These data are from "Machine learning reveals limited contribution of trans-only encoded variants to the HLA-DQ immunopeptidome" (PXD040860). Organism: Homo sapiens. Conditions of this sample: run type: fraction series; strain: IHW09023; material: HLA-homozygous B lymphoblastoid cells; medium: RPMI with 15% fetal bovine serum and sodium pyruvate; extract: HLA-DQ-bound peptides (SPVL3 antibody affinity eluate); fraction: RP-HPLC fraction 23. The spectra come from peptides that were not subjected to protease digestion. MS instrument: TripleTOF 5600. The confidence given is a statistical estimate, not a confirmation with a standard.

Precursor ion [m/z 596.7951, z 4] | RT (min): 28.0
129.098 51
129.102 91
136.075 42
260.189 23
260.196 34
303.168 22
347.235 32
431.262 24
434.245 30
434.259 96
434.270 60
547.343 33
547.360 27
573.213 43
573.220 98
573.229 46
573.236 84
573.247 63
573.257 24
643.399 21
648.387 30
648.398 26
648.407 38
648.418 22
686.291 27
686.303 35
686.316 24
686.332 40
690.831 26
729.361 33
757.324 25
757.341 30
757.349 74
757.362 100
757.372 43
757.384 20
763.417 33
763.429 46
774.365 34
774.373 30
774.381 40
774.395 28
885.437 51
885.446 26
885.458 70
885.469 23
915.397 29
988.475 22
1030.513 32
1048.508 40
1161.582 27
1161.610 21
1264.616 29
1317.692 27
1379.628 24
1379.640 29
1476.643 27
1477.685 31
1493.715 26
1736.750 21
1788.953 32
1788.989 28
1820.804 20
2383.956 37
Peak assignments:
434.259 → y4+
757.349 → b7+
573.229 → b5+
136.075 → immonium Y
1048.508 → b9+
260.196 → y2+
763.417 → y7+
547.343 → y5+
729.361 → a7+
1030.513 → b9-H2O+
347.235 → y3+
1264.616 → b11+
1161.582 → b10+
1476.643 → b13-NH3+
885.446 → b8+
648.398 → y6+
1493.715 → b13+
686.316 → b6+
1379.628 → b12+
988.475 → y9-NH3+
303.168 → int(SSK)
1736.750 → b15+
1820.804 → b16-NH3+
Shortlist:
1. DDRADLAKYICDNQDTISSKL | 99%
Intensity explained: 33%
Source protein: Albumin (ALB, P02769)
Protein positions: 278-298
Species: Bos taurus
Neutral mass: 2383.151 Da